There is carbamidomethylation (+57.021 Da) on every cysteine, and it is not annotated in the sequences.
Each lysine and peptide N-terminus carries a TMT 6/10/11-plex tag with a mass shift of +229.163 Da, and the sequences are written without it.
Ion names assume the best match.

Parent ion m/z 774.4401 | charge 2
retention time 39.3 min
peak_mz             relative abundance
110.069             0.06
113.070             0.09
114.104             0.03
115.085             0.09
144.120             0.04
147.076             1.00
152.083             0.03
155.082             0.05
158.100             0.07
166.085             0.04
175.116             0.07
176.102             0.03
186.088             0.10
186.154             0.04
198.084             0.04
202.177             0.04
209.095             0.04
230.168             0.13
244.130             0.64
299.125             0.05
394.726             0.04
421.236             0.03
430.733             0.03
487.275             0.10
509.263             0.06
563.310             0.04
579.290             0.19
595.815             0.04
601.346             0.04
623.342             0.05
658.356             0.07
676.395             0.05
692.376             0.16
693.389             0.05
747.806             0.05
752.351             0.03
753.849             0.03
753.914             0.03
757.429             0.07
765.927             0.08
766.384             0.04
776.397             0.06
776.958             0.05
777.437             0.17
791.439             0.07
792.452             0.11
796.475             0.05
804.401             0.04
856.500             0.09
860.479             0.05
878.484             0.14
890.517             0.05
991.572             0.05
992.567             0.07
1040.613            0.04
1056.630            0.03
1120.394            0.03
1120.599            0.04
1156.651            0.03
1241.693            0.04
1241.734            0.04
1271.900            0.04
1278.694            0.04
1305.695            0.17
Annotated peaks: y1 at 175.116 | whole tag at 230.168 | b3 at 579.290 | y7 at 601.346 | y8 at 658.356 | b4 at 692.376 | y9 at 757.429 | precursor-NH3++ at 765.927 | b5 at 791.439 | y10 at 856.500 | b6 at 890.517 | y12 at 1040.613
Plausible peptides:
1. YDAIVVGAGGAGLR (confident, 99%)
Chemical formula: C66[13C]4H115N18[15N]O20 | Theoretical neutral mass: 1546.8670 Da | Matched intensity: 20% | Bonds covered: 7 of 13 | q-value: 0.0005 | Stretches of unproven order: Y1-D2, A8-L13

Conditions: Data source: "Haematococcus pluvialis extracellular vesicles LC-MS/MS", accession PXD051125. The peptides come from proteins digested with trypsin.